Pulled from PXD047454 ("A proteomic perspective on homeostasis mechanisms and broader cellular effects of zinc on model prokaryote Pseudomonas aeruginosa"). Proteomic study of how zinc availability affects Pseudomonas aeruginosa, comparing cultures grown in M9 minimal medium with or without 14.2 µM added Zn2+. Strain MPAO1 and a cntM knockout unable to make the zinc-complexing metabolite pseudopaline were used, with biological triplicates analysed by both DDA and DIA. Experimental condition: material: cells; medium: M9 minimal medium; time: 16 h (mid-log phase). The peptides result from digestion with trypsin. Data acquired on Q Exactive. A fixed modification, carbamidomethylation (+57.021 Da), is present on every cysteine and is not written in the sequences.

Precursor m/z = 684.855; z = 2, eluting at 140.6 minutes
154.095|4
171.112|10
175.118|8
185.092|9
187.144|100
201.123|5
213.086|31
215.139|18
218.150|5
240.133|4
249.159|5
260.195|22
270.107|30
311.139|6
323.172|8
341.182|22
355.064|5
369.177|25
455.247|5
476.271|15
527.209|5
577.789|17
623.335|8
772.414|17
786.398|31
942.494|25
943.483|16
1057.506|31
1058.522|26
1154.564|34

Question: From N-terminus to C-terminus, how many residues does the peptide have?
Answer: The peptide is 12 residues long.

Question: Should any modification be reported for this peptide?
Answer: No modifications to list.

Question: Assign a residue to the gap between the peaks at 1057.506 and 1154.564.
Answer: The spacing of 97.058 matches proline (P), whose residue mass is 97.053.

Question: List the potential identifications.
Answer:
1. TLPDGVYFTDLK: 0.99

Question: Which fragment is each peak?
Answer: {"internal PD-CO": 185.092, "a2+": 187.144, "internal PD": 213.086, "b2+": 215.139, "y2+": 260.195, "internal PDG": 270.107, "internal YF": 311.139, "internal PDGV": 369.177, "y4+": 476.271, "internal YFTD": 527.209, "y10++": 577.789, "y5+": 623.335, "y6+": 786.398, "y8+": 942.494, "y9+": 1057.506, "y10+": 1154.564}